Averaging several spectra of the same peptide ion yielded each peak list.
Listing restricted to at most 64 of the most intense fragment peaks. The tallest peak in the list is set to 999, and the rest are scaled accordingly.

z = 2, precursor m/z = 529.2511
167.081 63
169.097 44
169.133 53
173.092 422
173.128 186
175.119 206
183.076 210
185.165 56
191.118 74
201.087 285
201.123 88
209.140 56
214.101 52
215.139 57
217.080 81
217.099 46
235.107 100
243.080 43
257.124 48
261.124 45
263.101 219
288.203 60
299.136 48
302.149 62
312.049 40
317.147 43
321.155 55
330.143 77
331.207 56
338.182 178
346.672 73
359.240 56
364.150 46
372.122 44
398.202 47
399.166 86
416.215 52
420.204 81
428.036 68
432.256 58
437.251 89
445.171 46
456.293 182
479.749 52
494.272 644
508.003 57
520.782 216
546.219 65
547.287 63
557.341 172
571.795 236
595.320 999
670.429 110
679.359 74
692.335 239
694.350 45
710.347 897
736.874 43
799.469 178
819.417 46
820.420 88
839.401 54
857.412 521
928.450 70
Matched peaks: y_2+ +RY (338.182) | y_3+ +V (437.251) | y_4+ +G (494.272) | y_5+ +T (595.320) | y_6+ +D (710.347) | y_7+ +F (857.412) | y_8+ +A (928.450) | b_2+ +EA (201.087) | y_2-NH3+ (321.155) | y_6-H2O+ (692.335) | y_6-H2O++ (346.672) | y_7-H2O+ (839.401) | y_7-H2O++ (420.204) | b_2-H2O+ (183.076) | b_3-H2O+ (330.143) | b_4-H2O+ (445.171) | b_5-H2O+ (546.219) | a_2+ (173.092) | int DT (217.080) | int FD-CO (235.107) | int FD (263.101) | int FDT (364.150)
Peptide matches: {"EAFDTGVRY": "99%"}
Calculated mass: 1056.4876 Da | Matched intensity: 62% | Source protein: Tryptophanase (tnaA, P0A853) | Protein's organism: Escherichia coli | Order not shown by the fragments: R8-Y9

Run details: organism=Escherichia coli. Fragmentation technique: HCD.